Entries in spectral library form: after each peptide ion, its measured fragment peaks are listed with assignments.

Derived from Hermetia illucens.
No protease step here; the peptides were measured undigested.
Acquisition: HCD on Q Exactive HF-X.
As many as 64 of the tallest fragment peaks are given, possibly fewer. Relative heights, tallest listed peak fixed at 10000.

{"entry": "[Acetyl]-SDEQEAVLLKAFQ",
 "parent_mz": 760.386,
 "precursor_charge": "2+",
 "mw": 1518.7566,
 "peakList": [[110.072, 875], [120.081, 4177, "Imm-F"], [129.103, 5625], [130.050, 4817, "b1"], [136.076, 3062], [147.077, 10000, "y1"], [169.097, 645], [169.134, 723], [171.113, 676, "int(AV)"], [183.150, 1270], [188.070, 1375], [211.144, 1115], [217.082, 831, "a2"], [221.093, 776], [227.066, 4492, "b2-18"], [240.098, 2108, "int(EQ-18)"], [242.187, 2134, "int(LK)"], [245.077, 7354, "b2"], [258.109, 5010, "int(EQ)"], [277.118, 779, "y2-17"], [282.181, 600], [284.197, 1838, "int(AVL)"], [294.145, 3801, "y2"], [299.063, 1522], [300.156, 886, "int(EAV)"], [304.900, 1365], [329.146, 1616, "int(QEA)"], [346.123, 742, "a3"], [347.207, 1042, "int(KAF)"], [355.124, 1483, "int(DEQ-18)"], [355.272, 607, "int(LLK)"], [356.109, 828, "b3-18"], [359.027, 872], [361.026, 646], [365.183, 935, "y3"], [373.135, 2167, "int(DEQ)"], [374.119, 4678, "b3"], [391.146, 833], [397.281, 683, "int(AVLL)"], [413.240, 681, "int(EAVL)"], [426.308, 2164, "int(LLKA)"], [466.158, 676], [484.169, 1512, "b4-18"], [493.278, 8501, "y4"], [502.178, 3896, "b4"], [525.376, 1113], [526.317, 645], [573.377, 1292], [596.414, 1086], [606.362, 3293, "y5"], [613.209, 1310, "b5-18"], [631.221, 7778, "b5"], [672.443, 668], [684.247, 1117, "b6-18"], [686.976, 894], [702.258, 6553, "b6"], [719.445, 3523, "y6"], [801.325, 3291, "b7"], [818.516, 1616, "y7"], [889.555, 1383, "y8"], [914.412, 941, "b8"], [1018.597, 678, "y9"], [1051.570, 700], [1226.630, 764, "b11"]]}
Posterior probability: 99%

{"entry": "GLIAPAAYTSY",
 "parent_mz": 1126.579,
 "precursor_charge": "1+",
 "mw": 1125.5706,
 "peakList": [[84.081, 917], [86.097, 5469, "Imm-L/I"], [110.072, 1232], [115.087, 578], [120.081, 777], [129.103, 1054], [136.076, 1355, "Imm-Y"], [141.102, 961], [169.097, 3411], [171.113, 906, "b2"], [186.124, 1277], [189.087, 528], [235.109, 598], [239.176, 744], [240.134, 10000, "int(APA)"], [242.150, 798], [257.161, 736], [265.120, 836], [269.113, 1249, "y2"], [283.176, 507], [284.197, 6089, "b3"], [297.156, 699], [310.212, 831], [311.171, 2230, "int(APAA)"], [318.144, 515, "int(AYT-18)"], [327.239, 686, "a4"], [334.139, 811], [336.156, 878, "int(AYT)"], [339.204, 756], [352.150, 473, "y3-18"], [355.234, 2002, "b4"], [370.160, 713, "y3"], [375.203, 4165], [381.249, 805], [382.245, 862], [403.197, 4717, "int(PAAY)"], [410.245, 1689], [446.240, 962], [452.287, 553, "b5"], [453.281, 545], [460.216, 703], [474.235, 1206], [476.254, 845], [481.279, 1650], [486.236, 2686], [495.330, 578, "a6"], [504.245, 2107, "int(PAAYT)"], [515.212, 617, "y4-18"], [523.324, 1658, "b6"], [545.310, 706], [557.272, 622], [566.367, 881, "a7"], [573.288, 1443], [575.283, 523], [586.249, 532, "y5-18"], [591.277, 828, "int(PAAYTS)"], [594.363, 1458, "b7"], [616.349, 647], [644.339, 1185], [686.384, 555], [754.342, 969, "y7-18"], [757.422, 488, "b8"], [772.350, 3538, "y7"], [843.393, 736, "y8"]]}
Posterior probability: 99%

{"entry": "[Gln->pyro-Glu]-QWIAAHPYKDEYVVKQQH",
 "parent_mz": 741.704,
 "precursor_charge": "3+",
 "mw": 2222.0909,
 "peakList": [[156.077, 10000, "y1"], [181.108, 941, "int(AH-28)"], [187.108, 1339], [204.087, 887], [209.104, 1805, "int(AH)"], [233.128, 1248, "int(PY-28)"], [235.119, 2151, "int(HP)"], [235.145, 902], [257.125, 970, "int(QQ)"], [261.123, 1079, "int(PY)"], [266.125, 1913, "y2-18"], [267.107, 2778, "y2-17"], [270.123, 2007, "a2"], [280.140, 2747, "int(AAH)"], [284.136, 1973, "y2"], [284.196, 2793], [298.117, 1833, "b2"], [299.062, 946], [355.234, 2964], [383.208, 2333, "a3"], [385.220, 903, "int(KQQ)"], [389.219, 1094, "int(PYK)"], [394.181, 1760, "b3-17"], [395.167, 2177, "y3-17"], [411.203, 8228, "b3"], [482.240, 6172, "b4"], [504.247, 1210, "int(PYKD)"], [540.290, 5151, "y4"], [553.275, 1918, "b5"], [576.846, 8394], [597.292, 1251, "b10^2"], [622.335, 1389, "y5-17"], [633.287, 1318, "int(PYKDE)"], [637.327, 1108, "y10^2"], [639.359, 6699, "y5"], [661.813, 934, "b11^2"], [662.341, 2949, "a6"], [690.337, 5415, "b6"], [729.347, 2006], [738.428, 3613, "y6"], [758.382, 931, "y12-18^2"], [758.878, 1481, "y12-17^2"], [767.387, 5566, "y12^2"], [778.879, 1823], [779.392, 1482], [796.355, 1005, "int(PYKDEY)"], [826.916, 1256, "y13-18^2"], [827.418, 1433, "y13-18^2 iso1"], [835.914, 1503, "y13^2"], [867.417, 905], [895.420, 1792], [901.496, 2128, "y7"], [906.953, 1438, "y15^2"], [907.462, 1798, "y15^2 iso1"], [912.419, 921], [950.453, 1456, "b8"], [967.480, 889], [994.493, 1107], [1030.533, 1031, "y8"], [1145.557, 1190, "y9"], [1193.571, 1243, "b10"], [1322.622, 925, "b11"], [1378.699, 983], [1533.773, 1242, "y12"]]}
Posterior probability: 99%